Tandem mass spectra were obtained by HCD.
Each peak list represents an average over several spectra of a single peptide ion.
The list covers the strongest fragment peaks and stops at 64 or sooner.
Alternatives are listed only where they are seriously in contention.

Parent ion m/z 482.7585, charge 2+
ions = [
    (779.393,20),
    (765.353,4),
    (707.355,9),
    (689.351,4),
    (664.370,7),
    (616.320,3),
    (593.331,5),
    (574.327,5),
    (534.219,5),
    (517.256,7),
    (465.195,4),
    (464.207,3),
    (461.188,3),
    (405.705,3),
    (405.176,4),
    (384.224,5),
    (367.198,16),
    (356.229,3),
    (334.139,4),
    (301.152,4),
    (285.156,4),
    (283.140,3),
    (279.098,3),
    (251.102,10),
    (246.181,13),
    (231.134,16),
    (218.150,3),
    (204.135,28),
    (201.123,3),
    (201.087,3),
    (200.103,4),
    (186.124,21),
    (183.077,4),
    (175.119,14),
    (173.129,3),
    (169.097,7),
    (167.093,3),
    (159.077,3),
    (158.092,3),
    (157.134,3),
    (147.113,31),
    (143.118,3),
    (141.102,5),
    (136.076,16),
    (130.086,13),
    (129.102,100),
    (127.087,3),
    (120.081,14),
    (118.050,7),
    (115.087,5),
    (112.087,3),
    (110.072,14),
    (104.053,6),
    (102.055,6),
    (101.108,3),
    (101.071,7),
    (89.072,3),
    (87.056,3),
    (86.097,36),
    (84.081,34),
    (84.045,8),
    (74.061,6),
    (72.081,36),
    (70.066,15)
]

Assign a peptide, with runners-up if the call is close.
GKDAFAEVK
Estimated probability: 99%

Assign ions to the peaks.
72.081 -> imm V, 84.045 -> imm E-H2O, 84.081 -> imm K-NH3, 101.108 -> imm K, 102.055 -> imm E, 120.081 -> imm F, 129.102 -> y1-H2O, 130.086 -> y1-NH3, 147.113 -> y1, 169.097 -> b2-NH3, 186.124 -> b2, 246.181 -> y2, 283.140 -> b3-H2O, 301.152 -> b3, 334.139 -> DAF internal, 405.176 -> DAFA internal, 593.331 -> y5, 664.370 -> y6, 779.393 -> y7

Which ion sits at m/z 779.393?
The peak at m/z 779.393 comes from y7, that is, the last 7 residues (DAFAEVK), charge 1+.